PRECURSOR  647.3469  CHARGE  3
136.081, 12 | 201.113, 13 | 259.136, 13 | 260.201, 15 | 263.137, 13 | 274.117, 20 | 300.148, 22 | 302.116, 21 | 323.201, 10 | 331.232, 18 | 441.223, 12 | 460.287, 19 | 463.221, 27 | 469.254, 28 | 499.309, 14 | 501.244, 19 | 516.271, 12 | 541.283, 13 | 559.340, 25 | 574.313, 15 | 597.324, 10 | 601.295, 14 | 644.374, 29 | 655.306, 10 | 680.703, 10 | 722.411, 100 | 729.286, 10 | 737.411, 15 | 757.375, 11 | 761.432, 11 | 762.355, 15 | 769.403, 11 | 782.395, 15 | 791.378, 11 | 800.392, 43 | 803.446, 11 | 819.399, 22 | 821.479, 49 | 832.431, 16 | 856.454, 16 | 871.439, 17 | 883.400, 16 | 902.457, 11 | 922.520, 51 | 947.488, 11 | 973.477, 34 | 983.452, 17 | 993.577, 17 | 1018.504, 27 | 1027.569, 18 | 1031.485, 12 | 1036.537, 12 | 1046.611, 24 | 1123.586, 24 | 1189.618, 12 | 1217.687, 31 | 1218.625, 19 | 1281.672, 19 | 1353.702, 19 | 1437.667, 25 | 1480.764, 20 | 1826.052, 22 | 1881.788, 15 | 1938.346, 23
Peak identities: y2+ +IK at 260.201, y3+ +A at 331.232, y5+ +VE at 559.340, y6+ +Y at 722.411, y7+ +V at 821.479, y8+ +T at 922.520, y9+ +A at 993.577, b2+ +WD at 302.116, b6+ at 800.392, b7+ +F at 947.488, b8+ +A at 1018.504, b10+ +TV at 1218.625, b12+ +YV at 1480.764, y10-NH3+ at 1123.586, b6-H2O+ at 782.395, b8-NH3++ at 501.244, b10-NH3++ at 601.295, a2+ at 274.117, int. YVEA at 463.221
Proposed peptides:
#1 WDRVKDFATVYVEAIK (confident)
Formula: C91H138N22O25; Calculated mass: 1939.0203 Da; Mass error: -0.8 ppm; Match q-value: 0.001; Protein: Apolipoprotein A-I (APOA1, P15497); Protein positions: 31-46; Organism: Bos taurus; Precursor neutral mass: 1939.019 Da; Stretches of unproven order: W1-D2, R3-D6, I15-K16

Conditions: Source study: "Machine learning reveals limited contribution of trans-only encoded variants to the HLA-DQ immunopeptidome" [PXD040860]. The biological material was derived from Homo sapiens. Sample preparation did not include digestion with a protease. Spectra from TripleTOF 5600.